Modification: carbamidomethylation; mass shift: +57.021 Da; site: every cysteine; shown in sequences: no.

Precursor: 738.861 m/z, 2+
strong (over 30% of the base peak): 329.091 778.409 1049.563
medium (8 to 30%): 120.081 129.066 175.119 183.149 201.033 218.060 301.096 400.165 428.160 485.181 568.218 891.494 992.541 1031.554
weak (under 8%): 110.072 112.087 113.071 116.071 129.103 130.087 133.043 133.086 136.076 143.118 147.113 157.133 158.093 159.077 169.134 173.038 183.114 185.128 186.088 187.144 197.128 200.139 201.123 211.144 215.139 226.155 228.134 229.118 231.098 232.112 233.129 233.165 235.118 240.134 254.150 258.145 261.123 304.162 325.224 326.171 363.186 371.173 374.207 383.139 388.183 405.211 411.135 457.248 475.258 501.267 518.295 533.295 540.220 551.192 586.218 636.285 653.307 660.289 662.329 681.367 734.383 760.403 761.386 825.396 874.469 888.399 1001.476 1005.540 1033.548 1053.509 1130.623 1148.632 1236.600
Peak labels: 175.119: y1 | 304.162: y2 | 405.211: y3 | 518.295: y4 | 778.409: y6 | 891.494: y7 | 992.541: y8 | 1049.563: y9 | 1148.632: y10 | 218.060: b2 | 329.091: b3 | 428.160: b4 | 485.181: b5 | 158.093: y1-NH3 | 388.183: y3-NH3 | 501.267: y4-NH3 | 760.403: y6-H2O | 761.386: y6-NH3 | 874.469: y7-NH3 | 1031.554: y9-H2O | 1130.623: y10-H2O | 411.135: b4-NH3 | 568.218: b6-H2O | 133.043: a1 | 301.096: a3 | 400.165: a4 | 159.077: internal GT | 183.149: internal LP-CO | 187.144: internal TL-CO | 197.128: internal TL-H2O | 211.144: internal LP | 215.139: internal TL | 231.098: internal TE | 233.129: internal PY-CO | 240.134: internal VGT-H2O | 258.145: internal VGT | 261.123: internal PY | 374.207: internal LPY | 475.258: internal TLPY | 112.087: imm(R-NH3) | 136.076: imm(Y)
Match: CGQ(-17.03)VGTLPYLTER - 0.75

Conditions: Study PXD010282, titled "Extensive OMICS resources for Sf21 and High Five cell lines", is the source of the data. Species in the dataset: Spodoptera frugiperda and Trichoplusia ni. Sample details: strain: Sf21; material: cells; extract: tryptic peptides, high pH reversed-phase prefractionated; method: MaxQuant Andromeda peak list, HCD FTMS. Protease used: trypsin. Processing: isotope clusters collapsed and converted to charge 1; other peaks left as measured.